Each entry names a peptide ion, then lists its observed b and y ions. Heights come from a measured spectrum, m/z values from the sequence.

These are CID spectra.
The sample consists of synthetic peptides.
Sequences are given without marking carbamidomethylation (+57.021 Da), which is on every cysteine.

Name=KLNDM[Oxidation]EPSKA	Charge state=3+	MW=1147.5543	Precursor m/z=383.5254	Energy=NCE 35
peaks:
201.621	280 (y(4)++)
218.150	10 (y(2))
242.186	30 (b(2))
305.182	50 (y(3))
309.649	180 (b(5)++)
339.660	50 (y(6)++)
356.229	280 (b(3))
374.171	999 (b(6)++)
397.173	30 (y(7)++)
402.235	969 (y(4))
422.697	10 (b(7)++)
454.195	30 (y(8)++)
471.256	70 (b(4))
510.737	10 (y(9)++)
530.261	70 (b(9)++)
531.277	160 (y(5))
618.292	70 (b(5))
747.334	130 (b(6))

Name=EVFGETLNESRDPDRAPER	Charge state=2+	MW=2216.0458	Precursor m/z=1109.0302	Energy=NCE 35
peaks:
401.214	10 (y(3))
472.251	140 (y(4))
628.353	290 (y(5))
737.844	10 (b(13)++)
776.383	10 (b(7))
777.885	10 (y(13)++)
828.408	50 (y(14)++)
840.432	500 (y(7))
873.408	30 (b(15)++)
890.425	10 (b(8))
921.440	20 (y(16)++)
955.459	60 (y(8))
957.453	20 (b(17)++)
994.975	20 (y(17)++)
1019.468	40 (b(9))
1021.974	649 (b(18)++)
1044.509	70 (y(18)++)
1198.592	30 (y(10))
1262.601	130 (b(11))
1377.628	999 (b(12))
1589.708	250 (b(14))

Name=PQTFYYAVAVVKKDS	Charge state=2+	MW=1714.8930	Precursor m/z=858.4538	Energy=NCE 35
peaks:
327.166	87 (b(3))
349.172	137 (y(3))
423.258	12 (y(8)++)
458.777	37 (y(9)++)
474.235	62 (b(4))
477.267	200 (y(4))
540.308	37 (y(10)++)
576.335	175 (y(5))
621.840	100 (y(11)++)
637.298	87 (b(5))
675.404	137 (y(6))
684.372	37 (b(12)++)
695.374	37 (y(12)++)
745.898	62 (y(13)++)
746.441	325 (y(7))
748.419	275 (b(13)++)
800.361	162 (b(6))
805.932	999 (b(14)++)
809.927	87 (y(14)++)
845.509	125 (y(8))
871.398	62 (b(7))
916.546	212 (y(9))
970.467	125 (b(8))
1041.504	137 (b(9))
1079.609	200 (y(10))
1140.572	187 (b(10))
1239.641	137 (b(11))
1242.673	175 (y(11))
1367.736	37 (b(12))
1389.741	112 (y(12))
1490.789	187 (y(13))

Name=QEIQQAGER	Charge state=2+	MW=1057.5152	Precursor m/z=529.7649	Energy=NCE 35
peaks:
175.119	120 (y(1))
258.108	150 (b(2))
304.162	180 (y(2))
344.672	300 (y(6)++)
361.183	999 (y(3))
371.193	300 (b(3))
401.214	320 (y(7)++)
432.220	709 (y(4))
465.736	60 (y(8)++)
499.251	180 (b(4))
560.279	859 (y(5))
627.310	60 (b(5))
688.337	470 (y(6))
698.347	60 (b(6))
755.368	10 (b(7))
801.421	280 (y(7))
884.411	80 (b(8))

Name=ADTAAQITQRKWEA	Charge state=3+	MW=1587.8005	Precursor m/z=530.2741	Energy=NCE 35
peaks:
359.156	333 (b(4))
430.193	166 (b(5))
459.743	333 (y(7)++)
580.315	833 (y(9)++)
615.833	999 (y(10)++)
750.384	666 (b(13)++)
759.389	833 (y(13)++)

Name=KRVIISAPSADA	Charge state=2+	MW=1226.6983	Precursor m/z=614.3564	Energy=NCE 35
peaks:
205.082	10 (y(2))
363.151	10 (y(4))
384.272	10 (b(3))
433.285	40 (b(8)++)
460.204	470 (y(5))
476.801	50 (b(9)++)
497.356	70 (b(4))
512.319	220 (b(10)++)
531.241	70 (y(6))
550.309	40 (y(11)++)
569.833	999 (b(11)++)
610.440	10 (b(5))
697.472	50 (b(6))
731.357	30 (y(8))
768.509	470 (b(7))
952.594	10 (b(9))
1023.631	20 (b(10))
1099.611	10 (y(11))

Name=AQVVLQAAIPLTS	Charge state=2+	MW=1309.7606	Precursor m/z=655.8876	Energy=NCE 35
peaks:
207.098	20 (y(2))
299.171	20 (b(3))
398.240	40 (b(4))
417.234	669 (y(4))
511.324	40 (b(5))
530.318	150 (y(5))
601.356	30 (y(6))
639.382	170 (b(6))
672.393	120 (y(7))
710.420	30 (b(7))
781.457	150 (b(8))
800.451	50 (y(8))
894.541	999 (b(9))
913.535	70 (y(9))
1012.604	10 (y(10))
1104.678	40 (b(11))

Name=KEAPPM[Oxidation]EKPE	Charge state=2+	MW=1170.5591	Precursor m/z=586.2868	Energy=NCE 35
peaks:
245.113	899 (y(2))
258.145	110 (b(2))
329.182	320 (b(3))
373.208	110 (y(3))
373.673	30 (y(6)++)
422.199	200 (y(7)++)
426.235	20 (b(4))
457.718	50 (y(8)++)
502.251	80 (y(4))
512.760	120 (b(9)++)
522.239	80 (y(9)++)
523.287	30 (b(5))
649.286	50 (y(5))
670.323	140 (b(6))
746.339	90 (y(6))
799.365	180 (b(7))
843.392	999 (y(7))
914.429	559 (y(8))
927.460	859 (b(8))
1043.471	300 (y(9))

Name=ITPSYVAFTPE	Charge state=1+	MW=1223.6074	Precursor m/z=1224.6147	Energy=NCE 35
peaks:
661.356	62 (b(6))
663.335	42 (y(6))
732.393	83 (b(7))
879.461	416 (b(8))
980.509	999 (b(9))
1010.483	166 (y(9))

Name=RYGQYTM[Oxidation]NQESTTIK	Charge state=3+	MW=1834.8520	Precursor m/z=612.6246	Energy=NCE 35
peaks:
260.197	33 (y(2))
320.172	33 (b(2))
334.661	33 (b(5)++)
339.687	22 (y(6)++)
361.245	119 (y(3))
377.193	43 (b(3))
385.185	228 (b(6)++)
403.716	65 (y(7)++)
458.703	228 (b(7)++)
460.738	228 (y(8)++)
462.292	152 (y(4))
505.252	261 (b(4))
515.724	163 (b(8)++)
534.255	293 (y(9)++)
549.324	543 (y(5))
579.753	999 (b(9)++)
584.779	467 (y(10)++)
644.275	521 (b(10)++)
666.311	206 (y(11)++)
668.315	326 (b(5))
678.367	847 (y(6))
687.791	130 (b(11)++)
730.340	43 (y(12)++)
738.315	130 (b(12)++)
758.851	33 (y(13)++)
769.363	228 (b(6))
788.838	76 (b(13)++)
806.425	228 (y(7))
840.383	11 (y(14)++)
845.380	358 (b(14)++)
916.398	206 (b(7))
920.468	489 (y(8))
1030.441	43 (b(8))
1067.504	163 (y(9))
1168.551	33 (y(10))

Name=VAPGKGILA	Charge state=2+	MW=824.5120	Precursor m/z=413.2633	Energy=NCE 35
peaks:
171.113	110 (b(2))
203.139	20 (y(2))
268.166	10 (b(3))
328.211	999 (y(7)++)
363.729	809 (y(8)++)
368.739	80 (b(8)++)
623.388	20 (b(7))
655.414	350 (y(7))
726.451	20 (y(8))
736.472	10 (b(8))